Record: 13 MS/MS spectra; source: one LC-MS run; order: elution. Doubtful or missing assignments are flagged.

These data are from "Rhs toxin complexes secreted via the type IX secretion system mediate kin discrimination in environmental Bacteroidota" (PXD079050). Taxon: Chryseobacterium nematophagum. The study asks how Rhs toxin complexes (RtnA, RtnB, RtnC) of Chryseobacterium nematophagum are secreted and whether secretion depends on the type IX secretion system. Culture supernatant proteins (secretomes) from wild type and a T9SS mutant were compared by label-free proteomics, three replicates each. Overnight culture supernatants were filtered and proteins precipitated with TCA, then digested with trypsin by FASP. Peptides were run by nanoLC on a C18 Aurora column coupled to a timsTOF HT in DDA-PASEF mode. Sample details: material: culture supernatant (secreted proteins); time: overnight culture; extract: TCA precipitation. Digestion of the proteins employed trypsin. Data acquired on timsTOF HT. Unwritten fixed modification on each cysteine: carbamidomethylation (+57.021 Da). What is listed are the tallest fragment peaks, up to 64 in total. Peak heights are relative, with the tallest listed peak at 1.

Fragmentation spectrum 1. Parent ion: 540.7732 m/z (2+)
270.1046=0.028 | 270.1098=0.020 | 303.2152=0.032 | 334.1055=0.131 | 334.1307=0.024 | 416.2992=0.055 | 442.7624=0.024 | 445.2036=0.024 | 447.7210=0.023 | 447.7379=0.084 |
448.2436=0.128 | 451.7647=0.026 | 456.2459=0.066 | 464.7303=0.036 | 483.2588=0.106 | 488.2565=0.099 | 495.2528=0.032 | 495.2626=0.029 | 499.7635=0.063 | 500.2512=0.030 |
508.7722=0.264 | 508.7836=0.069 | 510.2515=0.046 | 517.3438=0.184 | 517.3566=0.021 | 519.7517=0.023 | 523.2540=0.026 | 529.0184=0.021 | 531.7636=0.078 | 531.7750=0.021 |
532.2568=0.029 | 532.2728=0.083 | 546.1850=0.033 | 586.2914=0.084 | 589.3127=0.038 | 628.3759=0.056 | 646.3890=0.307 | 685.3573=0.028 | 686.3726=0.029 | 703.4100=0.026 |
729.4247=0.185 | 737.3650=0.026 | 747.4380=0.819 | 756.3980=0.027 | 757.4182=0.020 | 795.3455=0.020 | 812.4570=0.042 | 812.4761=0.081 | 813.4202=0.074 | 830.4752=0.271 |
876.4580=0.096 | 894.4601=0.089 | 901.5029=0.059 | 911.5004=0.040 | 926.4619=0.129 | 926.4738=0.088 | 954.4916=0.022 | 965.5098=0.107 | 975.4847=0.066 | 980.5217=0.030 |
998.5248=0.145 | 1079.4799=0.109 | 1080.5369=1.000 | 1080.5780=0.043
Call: DAM[Oxidation]TETLKR
Assignment confidence: very high, 99%
Marked peaks:
- y2, 303.2152
- y3, 416.2992
- y4, 517.3438
- y5, 646.3890
- y6, 747.4380
- y7, 894.4601
- y7^2+, 447.7379
- y8, 965.5098
- y8^2+, 483.2588
- b3, 334.1055
- y5-18, 628.3759
- y6-18, 729.4247
- y7-64, 830.4752
- y7-18, 876.4580
- b3-64, 270.1098
- b5-18, 546.1850
- b8-17^2+, 445.2036
- parent-64^2+, 508.7722
- parent-18^2+, 531.7636
- parent-17^2+, 532.2568
- parent, 1080.5369

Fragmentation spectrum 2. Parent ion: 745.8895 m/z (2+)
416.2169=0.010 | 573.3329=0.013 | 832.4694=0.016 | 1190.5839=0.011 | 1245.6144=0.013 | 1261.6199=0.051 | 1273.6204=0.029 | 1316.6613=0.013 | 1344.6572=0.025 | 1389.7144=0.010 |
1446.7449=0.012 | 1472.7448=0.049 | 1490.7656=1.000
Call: TKADQDKMGNALAK
Assignment confidence: high, 90%
Marked peaks:
- y6, 573.3329
- y8, 832.4694
- y11, 1190.5839
- y12, 1261.6199
- y13, 1389.7144
- b4, 416.2169
- b12, 1273.6204
- b13, 1344.6572
- a13, 1316.6613
- parent, 1490.7656

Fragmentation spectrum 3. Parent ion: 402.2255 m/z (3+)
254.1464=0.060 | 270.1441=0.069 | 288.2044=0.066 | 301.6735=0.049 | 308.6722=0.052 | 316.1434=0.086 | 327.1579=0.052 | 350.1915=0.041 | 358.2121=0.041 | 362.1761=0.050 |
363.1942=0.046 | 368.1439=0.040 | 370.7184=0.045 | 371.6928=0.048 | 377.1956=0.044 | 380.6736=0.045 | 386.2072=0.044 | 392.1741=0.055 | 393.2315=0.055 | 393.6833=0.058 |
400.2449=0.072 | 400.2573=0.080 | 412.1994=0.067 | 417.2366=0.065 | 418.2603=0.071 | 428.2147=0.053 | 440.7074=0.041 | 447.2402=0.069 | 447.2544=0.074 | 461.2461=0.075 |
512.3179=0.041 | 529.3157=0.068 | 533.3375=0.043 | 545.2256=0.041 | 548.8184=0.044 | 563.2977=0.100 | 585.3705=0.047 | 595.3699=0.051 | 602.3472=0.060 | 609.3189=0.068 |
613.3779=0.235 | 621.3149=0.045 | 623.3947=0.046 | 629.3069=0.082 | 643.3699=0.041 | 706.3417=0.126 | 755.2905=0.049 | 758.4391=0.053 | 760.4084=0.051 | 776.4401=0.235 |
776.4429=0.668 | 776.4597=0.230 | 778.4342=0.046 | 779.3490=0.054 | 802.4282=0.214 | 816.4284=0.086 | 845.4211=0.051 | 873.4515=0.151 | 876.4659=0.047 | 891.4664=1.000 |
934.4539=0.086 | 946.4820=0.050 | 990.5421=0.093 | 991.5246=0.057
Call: ITVDYGRPGVK
Assignment confidence: high, 90%
Marked peaks:
- y4, 400.2573
- y6, 613.3779
- y7, 776.4401
- y8, 891.4664
- y9, 990.5421
- y8-18, 873.4515
- int(YGR), 377.1956

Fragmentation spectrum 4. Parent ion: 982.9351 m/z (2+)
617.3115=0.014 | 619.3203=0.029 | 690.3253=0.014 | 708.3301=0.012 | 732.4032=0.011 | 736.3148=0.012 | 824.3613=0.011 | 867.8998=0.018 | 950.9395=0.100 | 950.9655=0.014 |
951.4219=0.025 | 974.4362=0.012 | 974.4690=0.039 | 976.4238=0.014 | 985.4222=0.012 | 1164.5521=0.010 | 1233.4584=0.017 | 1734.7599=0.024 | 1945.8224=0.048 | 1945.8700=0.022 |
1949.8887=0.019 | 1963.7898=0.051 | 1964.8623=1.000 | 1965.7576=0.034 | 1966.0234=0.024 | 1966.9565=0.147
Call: TESM[Oxidation]ISM[Oxidation]EEYLSDKNR
Assignment confidence: high, 90%
Marked peaks:
- y5, 619.3203
- y6, 732.4032
- y13^2+, 824.3613
- y14, 1734.7599
- y14^2+, 867.8998
- b10, 1233.4584
- parent-64^2+, 950.9395
- parent-17^2+, 974.4362
- parent, 1964.8623

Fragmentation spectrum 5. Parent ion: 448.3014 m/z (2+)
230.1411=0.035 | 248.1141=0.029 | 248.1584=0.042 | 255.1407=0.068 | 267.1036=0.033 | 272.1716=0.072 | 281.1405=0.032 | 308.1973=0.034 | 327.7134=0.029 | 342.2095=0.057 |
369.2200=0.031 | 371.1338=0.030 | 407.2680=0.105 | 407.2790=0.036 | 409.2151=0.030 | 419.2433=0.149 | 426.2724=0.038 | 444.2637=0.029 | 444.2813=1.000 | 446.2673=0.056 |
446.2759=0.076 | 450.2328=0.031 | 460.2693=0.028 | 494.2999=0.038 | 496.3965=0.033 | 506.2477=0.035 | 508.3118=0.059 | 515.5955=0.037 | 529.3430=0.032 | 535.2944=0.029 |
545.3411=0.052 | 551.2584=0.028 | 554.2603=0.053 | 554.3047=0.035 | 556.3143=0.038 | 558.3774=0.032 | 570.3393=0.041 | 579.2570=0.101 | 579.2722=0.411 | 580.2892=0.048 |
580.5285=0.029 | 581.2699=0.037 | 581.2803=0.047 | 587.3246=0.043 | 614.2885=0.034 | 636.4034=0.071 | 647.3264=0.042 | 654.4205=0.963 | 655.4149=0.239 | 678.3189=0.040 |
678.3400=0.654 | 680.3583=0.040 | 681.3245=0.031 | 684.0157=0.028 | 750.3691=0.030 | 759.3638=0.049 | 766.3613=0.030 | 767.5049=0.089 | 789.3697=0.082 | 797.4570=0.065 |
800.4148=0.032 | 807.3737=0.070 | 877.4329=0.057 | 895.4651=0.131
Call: KIPIPVTK
Assignment confidence: high, 90%
Marked peaks:
- y2, 248.1584
- y4, 444.2813
- y6, 654.4205
- y6^2+, 327.7134
- y7, 767.5049
- y4-18, 426.2724
- y6-18, 636.4034
- int(PIP), 308.1973
- int(PIPV), 407.2680
- int(PIPVT), 508.3118

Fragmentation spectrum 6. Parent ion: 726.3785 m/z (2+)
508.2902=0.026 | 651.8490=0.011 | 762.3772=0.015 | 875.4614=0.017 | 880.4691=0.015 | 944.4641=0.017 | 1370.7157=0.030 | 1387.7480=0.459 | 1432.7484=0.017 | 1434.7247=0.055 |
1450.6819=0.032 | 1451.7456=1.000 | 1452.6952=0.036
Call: RLNVAQM[Oxidation]DVFSR
Assignment confidence: low, 60%
Marked peaks:
- y4, 508.2902
- b8, 944.4641
- b8-64, 880.4691
- parent, 1451.7456

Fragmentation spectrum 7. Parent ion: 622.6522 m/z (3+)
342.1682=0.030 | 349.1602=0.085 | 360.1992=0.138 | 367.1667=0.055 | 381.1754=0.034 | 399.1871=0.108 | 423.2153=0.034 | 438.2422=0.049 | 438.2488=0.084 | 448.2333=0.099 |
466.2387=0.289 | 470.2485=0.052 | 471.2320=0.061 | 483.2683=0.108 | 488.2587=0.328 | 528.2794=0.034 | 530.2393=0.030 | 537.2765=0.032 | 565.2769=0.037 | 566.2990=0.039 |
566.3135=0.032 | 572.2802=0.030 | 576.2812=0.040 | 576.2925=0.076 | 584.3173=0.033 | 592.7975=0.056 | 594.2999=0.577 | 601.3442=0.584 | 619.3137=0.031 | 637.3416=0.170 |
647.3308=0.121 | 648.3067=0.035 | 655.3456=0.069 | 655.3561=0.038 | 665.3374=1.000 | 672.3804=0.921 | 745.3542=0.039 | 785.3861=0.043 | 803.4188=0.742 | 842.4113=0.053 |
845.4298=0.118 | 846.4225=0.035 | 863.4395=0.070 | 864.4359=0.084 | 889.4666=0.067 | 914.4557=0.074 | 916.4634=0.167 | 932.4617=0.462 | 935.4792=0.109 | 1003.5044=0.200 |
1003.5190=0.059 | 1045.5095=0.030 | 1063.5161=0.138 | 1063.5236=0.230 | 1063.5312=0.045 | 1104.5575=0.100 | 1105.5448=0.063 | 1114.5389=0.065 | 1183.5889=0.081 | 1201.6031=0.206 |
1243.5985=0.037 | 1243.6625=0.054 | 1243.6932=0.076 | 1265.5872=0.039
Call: HAGTVQAPTAEMALQNAR
Assignment confidence: very high, 99%
Marked peaks:
- y3, 360.1992
- y4, 488.2587
- y5, 601.3442
- y6, 672.3804
- y7, 803.4188
- y8, 932.4617
- y9, 1003.5044
- y10, 1104.5575
- y11, 1201.6031
- b5, 466.2387
- b6, 594.2999
- b7, 665.3374
- b9, 863.4395
- b11, 1063.5161
- b13, 1265.5872
- b17^2+, 846.4225
- y4-18, 470.2485
- y4-17, 471.2320
- y5-17, 584.3173
- y6-17, 655.3561
- y8-18, 914.4557
- y11-18, 1183.5889
- y11-17^2+, 592.7975
- b4-18, 349.1602
- b5-18, 448.2333
- b6-18, 576.2925
- b7-18, 647.3308
- b7-17, 648.3067
- b8-17, 745.3542
- b9-18, 845.4298
- b9-18^2+, 423.2153
- b10-18, 916.4634
- b11-18, 1045.5095
- a5, 438.2488
- a7, 637.3416
- int(PTAE), 399.1871

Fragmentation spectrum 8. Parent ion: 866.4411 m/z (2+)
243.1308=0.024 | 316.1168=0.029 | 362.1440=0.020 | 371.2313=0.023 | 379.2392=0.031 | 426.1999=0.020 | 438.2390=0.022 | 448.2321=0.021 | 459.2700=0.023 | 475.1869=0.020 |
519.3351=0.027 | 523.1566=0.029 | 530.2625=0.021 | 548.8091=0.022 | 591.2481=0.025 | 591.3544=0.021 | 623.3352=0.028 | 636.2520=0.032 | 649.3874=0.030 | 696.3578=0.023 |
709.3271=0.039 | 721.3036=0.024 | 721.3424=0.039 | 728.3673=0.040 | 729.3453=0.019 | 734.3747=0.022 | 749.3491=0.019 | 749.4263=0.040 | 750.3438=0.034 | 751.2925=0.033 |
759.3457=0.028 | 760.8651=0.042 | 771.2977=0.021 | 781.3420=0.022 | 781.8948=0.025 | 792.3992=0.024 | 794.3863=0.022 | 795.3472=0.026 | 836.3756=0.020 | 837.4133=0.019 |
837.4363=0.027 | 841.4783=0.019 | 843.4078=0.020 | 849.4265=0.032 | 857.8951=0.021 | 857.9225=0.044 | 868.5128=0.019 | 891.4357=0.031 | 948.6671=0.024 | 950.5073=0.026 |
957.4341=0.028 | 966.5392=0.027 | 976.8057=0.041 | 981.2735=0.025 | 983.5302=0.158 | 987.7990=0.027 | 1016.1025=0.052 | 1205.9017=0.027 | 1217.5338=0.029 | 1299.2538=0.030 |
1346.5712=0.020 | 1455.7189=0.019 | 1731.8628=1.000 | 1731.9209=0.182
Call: YLEDDIPHTEMLKK
Assignment confidence: low, 45%
Runners-up: YLEDDIPHTEMIKK (low, 45%)
Leucine and isoleucine cannot be told apart here.
Marked peaks (top candidate):
- y4, 519.3351
- y6, 749.4263
- y8, 983.5302
- y9^2+, 548.8091
- y12, 1455.7189
- y12^2+, 728.3673
- b5, 636.2520
- b6, 749.3491
- b12^2+, 729.3453
- a6, 721.3424
- parent-17^2+, 857.9225
- parent, 1731.8628

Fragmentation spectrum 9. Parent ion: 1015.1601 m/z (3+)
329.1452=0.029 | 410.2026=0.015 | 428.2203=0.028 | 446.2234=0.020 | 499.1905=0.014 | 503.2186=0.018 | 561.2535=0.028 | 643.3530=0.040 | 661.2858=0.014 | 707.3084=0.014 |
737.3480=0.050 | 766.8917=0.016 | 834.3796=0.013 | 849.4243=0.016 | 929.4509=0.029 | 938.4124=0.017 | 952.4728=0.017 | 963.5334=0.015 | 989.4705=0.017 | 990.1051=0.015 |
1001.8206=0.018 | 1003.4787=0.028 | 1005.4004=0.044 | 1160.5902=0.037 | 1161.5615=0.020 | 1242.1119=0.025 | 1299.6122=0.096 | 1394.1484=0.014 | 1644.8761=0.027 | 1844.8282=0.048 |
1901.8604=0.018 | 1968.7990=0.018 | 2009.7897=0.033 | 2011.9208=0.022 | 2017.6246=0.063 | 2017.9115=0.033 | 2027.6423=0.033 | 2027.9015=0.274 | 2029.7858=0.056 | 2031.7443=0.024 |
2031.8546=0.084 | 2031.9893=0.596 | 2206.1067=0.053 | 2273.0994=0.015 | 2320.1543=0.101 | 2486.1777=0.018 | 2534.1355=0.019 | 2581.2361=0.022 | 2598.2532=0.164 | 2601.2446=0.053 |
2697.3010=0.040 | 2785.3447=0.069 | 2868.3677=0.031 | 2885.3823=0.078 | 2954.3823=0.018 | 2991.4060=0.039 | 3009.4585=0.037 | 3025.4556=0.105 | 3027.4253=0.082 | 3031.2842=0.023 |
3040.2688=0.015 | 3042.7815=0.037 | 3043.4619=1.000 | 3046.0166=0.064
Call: GTTSVDYNDYNAVIKYYNLDDSKVASK
Assignment confidence: high, 90%
Marked peaks:
- y8, 849.4243
- y19, 2206.1067
- y20, 2320.1543
- y20^2+, 1160.5902
- y21^2+, 1242.1119
- y22, 2598.2532
- y22^2+, 1299.6122
- y23, 2697.3010
- y25, 2885.3823
- b5, 446.2234
- b6, 561.2535
- y22-17, 2581.2361
- y25-17, 2868.3677
- b4-18, 329.1452
- b5-18, 428.2203
- parent, 3043.4619

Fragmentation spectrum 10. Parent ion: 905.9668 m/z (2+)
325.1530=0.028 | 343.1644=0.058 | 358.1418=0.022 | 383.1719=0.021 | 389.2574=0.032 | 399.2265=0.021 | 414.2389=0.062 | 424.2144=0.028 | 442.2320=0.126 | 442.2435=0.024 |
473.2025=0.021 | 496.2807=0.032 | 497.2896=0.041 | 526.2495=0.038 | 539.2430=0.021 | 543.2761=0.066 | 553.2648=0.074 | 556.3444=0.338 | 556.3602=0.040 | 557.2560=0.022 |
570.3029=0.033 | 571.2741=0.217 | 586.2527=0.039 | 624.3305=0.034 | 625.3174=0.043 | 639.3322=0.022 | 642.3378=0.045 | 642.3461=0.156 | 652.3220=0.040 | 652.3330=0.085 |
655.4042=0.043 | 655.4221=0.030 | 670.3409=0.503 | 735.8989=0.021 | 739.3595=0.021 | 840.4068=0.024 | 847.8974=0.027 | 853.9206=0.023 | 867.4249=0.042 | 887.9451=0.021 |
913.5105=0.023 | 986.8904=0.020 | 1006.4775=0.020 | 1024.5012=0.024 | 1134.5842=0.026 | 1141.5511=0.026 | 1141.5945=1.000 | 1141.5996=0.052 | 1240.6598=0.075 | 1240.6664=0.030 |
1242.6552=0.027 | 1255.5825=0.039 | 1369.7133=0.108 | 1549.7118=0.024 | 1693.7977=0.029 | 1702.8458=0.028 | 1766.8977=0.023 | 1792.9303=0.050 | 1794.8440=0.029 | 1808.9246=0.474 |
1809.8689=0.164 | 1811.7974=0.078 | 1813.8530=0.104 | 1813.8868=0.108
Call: GDLGVEVPMEEVPAIQK
Assignment confidence: high, 90%
Marked peaks:
- y5, 556.3444
- y6, 655.4221
- y8, 913.5105
- y10, 1141.5945
- y11, 1240.6598
- y12, 1369.7133
- b4, 343.1644
- b5, 442.2320
- b6, 571.2741
- b7, 670.3409
- b12, 1255.5825
- b4-18, 325.1530
- b5-18, 424.2144
- b6-18, 553.2648
- b7-18, 652.3330
- a5, 414.2389
- a6, 543.2761
- a7, 642.3461
- int(PME), 358.1418
- int(LGVE), 399.2265
- int(PMEEV), 586.2527

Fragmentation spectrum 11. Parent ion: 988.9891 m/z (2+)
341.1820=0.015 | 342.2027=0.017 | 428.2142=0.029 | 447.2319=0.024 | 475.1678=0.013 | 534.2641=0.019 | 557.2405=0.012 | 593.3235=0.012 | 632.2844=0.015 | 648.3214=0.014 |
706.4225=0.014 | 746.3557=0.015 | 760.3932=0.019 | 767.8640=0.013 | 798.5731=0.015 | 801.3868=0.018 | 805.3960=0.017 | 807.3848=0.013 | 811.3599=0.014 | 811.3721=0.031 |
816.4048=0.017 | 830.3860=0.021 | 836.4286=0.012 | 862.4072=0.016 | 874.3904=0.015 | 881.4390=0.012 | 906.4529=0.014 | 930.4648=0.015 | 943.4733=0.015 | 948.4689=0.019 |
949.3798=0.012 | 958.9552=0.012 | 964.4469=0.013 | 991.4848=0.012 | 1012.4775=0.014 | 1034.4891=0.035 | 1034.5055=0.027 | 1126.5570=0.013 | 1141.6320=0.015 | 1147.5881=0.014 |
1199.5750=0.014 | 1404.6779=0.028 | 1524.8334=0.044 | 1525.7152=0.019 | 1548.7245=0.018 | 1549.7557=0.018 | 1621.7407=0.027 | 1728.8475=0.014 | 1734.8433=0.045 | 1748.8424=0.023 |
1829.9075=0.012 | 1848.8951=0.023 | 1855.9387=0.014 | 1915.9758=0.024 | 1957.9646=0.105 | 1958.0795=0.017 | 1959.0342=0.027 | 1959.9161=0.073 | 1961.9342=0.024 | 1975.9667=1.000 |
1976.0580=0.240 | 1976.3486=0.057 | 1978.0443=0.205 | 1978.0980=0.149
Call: EILSEEEISWLNSYHK
Assignment confidence: high, 90%
Marked peaks:
- y3, 447.2319
- y4, 534.2641
- y5, 648.3214
- y8, 1034.5055
- y9, 1147.5881
- y12^2+, 767.8640
- y13, 1621.7407
- y13^2+, 811.3721
- y14, 1734.8433
- b7, 830.3860
- b8, 943.4733
- y7-17, 930.4648
- y15-18, 1829.9075
- b9-18, 1012.4775

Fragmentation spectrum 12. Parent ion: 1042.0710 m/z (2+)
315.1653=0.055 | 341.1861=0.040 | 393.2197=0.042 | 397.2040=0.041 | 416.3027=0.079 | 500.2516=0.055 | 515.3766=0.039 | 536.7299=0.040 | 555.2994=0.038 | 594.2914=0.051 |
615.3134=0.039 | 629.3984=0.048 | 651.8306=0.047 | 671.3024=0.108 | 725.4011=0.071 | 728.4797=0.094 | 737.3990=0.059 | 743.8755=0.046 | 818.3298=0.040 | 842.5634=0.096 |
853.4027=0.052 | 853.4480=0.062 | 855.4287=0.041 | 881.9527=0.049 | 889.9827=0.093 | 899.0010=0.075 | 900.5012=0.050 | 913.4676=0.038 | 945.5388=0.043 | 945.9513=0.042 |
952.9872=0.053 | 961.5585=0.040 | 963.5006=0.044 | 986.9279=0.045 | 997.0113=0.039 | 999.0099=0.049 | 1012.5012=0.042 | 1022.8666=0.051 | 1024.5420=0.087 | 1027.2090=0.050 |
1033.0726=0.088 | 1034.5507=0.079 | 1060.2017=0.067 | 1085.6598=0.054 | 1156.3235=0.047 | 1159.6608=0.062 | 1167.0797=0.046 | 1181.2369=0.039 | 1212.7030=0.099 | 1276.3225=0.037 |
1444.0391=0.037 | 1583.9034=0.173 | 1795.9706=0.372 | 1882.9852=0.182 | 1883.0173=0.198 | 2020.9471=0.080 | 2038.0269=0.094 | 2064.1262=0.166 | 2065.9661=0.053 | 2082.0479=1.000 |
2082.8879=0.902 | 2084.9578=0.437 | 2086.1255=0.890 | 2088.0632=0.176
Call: SLSPDGNSIQNEIVNVIRK
Assignment confidence: very high, 99%
Marked peaks:
- y3, 416.3027
- y4, 515.3766
- y5, 629.3984
- y6, 728.4797
- y10, 1212.7030
- y14, 1583.9034
- y16, 1795.9706
- y17, 1882.9852
- b7, 671.3024
- y16-17^2+, 889.9827
- b9-18, 853.4027
- parent-18^2+, 1033.0726

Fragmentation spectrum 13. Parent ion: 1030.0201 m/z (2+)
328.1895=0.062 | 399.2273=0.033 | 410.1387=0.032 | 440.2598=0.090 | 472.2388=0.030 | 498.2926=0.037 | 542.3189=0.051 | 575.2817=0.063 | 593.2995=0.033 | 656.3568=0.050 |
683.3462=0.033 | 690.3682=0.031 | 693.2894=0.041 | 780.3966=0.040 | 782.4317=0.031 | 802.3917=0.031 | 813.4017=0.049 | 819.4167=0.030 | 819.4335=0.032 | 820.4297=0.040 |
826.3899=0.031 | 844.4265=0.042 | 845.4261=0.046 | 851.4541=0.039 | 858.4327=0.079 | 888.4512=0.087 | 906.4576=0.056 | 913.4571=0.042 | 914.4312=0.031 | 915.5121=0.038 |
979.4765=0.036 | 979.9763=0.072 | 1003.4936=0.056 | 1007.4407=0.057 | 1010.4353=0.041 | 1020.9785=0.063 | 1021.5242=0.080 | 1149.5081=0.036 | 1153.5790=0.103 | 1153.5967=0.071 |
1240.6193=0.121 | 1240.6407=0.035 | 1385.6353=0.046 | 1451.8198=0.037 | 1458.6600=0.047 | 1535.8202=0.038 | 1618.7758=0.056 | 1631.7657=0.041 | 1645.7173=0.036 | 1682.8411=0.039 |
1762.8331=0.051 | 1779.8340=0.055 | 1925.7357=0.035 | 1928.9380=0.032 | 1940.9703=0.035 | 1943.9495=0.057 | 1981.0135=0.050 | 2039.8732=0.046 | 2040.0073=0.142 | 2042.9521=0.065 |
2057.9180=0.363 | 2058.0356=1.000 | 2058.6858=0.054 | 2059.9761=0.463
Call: IVDITNYSPEFLEIYSR
Assignment confidence: high, 90%
Marked peaks:
- y9, 1153.5967
- y10, 1240.6193
- y13, 1618.7758
- b3, 328.1895
- b5, 542.3189
- b6, 656.3568
- b7, 819.4167
- b8, 906.4576
- b9, 1003.4936
- y16-17, 1928.9380
- b7-17, 802.3917
- b8-18, 888.4512
- parent-17^2+, 1021.5242